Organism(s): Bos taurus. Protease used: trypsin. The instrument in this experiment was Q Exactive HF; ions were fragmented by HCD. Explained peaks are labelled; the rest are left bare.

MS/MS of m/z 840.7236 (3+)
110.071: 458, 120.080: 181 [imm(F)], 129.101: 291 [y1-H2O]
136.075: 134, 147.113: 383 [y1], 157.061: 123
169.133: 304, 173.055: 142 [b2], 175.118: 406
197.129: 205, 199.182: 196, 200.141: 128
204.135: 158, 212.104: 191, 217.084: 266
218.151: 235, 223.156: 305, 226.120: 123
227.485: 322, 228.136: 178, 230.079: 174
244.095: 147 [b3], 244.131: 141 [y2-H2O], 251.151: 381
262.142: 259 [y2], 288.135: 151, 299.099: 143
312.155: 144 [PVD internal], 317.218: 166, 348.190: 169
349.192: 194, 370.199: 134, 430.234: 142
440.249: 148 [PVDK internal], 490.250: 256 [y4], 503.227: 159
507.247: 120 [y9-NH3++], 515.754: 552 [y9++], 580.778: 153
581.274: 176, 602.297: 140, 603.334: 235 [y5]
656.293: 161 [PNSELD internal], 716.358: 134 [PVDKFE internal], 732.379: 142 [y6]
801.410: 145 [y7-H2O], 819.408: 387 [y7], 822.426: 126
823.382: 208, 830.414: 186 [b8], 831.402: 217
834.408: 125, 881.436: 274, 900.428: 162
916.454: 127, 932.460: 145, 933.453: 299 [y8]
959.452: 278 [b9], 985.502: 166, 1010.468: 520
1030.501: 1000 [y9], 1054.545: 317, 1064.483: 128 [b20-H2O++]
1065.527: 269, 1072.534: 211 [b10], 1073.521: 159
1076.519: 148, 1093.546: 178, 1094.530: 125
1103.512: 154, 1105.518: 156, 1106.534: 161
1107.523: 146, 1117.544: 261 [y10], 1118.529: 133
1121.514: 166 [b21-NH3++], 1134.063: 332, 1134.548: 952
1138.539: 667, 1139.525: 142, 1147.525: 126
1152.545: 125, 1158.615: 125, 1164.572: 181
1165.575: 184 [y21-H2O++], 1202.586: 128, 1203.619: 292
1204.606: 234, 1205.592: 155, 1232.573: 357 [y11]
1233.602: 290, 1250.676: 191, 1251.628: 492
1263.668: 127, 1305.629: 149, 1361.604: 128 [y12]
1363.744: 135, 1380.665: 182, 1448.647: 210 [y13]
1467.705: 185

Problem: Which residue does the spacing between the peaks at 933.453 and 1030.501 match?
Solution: The two peaks differ by 97.048; this matches proline (P), residue mass 97.053.

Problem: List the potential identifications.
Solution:
1) GDAPVDKFELSEDSPNSELDLDK: 99%

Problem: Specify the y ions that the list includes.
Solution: y1, y2, y4, y5, y6, y7, y8, y9, y10, y11, y12 and y13.

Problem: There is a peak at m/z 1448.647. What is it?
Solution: The m/z 1448.647 peak is y13, meaning the last 13 residues (SEDSPNSELDLDK), charge 1+.